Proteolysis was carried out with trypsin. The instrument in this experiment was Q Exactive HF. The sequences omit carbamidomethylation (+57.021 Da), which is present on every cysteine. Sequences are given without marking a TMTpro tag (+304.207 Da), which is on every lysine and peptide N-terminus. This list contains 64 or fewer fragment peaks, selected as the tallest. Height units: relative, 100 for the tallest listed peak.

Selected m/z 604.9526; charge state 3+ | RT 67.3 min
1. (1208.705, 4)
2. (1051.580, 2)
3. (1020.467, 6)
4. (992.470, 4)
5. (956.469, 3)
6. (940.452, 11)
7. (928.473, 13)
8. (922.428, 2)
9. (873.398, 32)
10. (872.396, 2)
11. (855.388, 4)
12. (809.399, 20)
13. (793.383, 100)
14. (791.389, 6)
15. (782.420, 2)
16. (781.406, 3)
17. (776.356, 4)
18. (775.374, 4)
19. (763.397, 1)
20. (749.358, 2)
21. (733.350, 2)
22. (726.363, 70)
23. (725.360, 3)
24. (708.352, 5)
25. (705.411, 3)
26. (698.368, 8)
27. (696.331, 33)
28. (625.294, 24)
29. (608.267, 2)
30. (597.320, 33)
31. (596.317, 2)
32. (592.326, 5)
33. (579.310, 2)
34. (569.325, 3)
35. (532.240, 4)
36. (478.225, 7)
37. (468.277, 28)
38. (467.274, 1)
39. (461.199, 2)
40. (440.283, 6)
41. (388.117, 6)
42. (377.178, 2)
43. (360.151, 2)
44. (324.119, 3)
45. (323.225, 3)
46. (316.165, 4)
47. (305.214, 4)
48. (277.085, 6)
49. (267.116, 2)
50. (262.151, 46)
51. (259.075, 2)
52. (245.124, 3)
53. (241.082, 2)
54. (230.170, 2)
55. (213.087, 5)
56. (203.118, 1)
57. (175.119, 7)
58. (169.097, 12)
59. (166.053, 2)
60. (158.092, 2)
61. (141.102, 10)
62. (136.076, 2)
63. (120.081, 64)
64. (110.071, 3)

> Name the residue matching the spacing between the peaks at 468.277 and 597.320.
The observed gap, 129.043, agrees with the residue mass of glutamate (E), 129.043.

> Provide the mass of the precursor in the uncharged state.
The expression (m/z − 1.00728) × 3 evaluates to 1811.836 Da.

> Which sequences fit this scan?
YEEM(+15.99)FPAFTDSR
ID confidence: confident
Alternatives: none

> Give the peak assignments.
y7 at 793.38, b3 at 726.36, imm. F at 120.08, y2 at 262.15, y6 at 696.33, b2 at 597.32, b4 at 873.40, b1 at 468.28, y5 at 625.29, b4-CH4SO at 809.40, internal-PA at 169.10, y8 at 940.45, internal-PA-CO at 141.10, a3 at 698.37, y1 at 175.12, y4 at 478.23, internal-EM(+15.99) at 277.09, a1 at 440.28, b5 at 1020.47, b3-H2O at 708.35, tag ion at 305.21, y7-NH3 at 776.36, internal-FPA at 316.17, a5 at 992.47, internal-PAFTD at 532.24, b4-H2O at 855.39, y7-H2O at 775.37, a2 at 569.33, y2-NH3 at 245.12, b5-CH4SO at 956.47, b2-H2O at 579.31, y3 at 377.18, y5-NH3 at 608.27, y1-NH3 at 158.09, internal-EM(+15.99)-H2O at 259.08, imm. Y at 136.08, y3-NH3 at 360.15, y4-NH3 at 461.20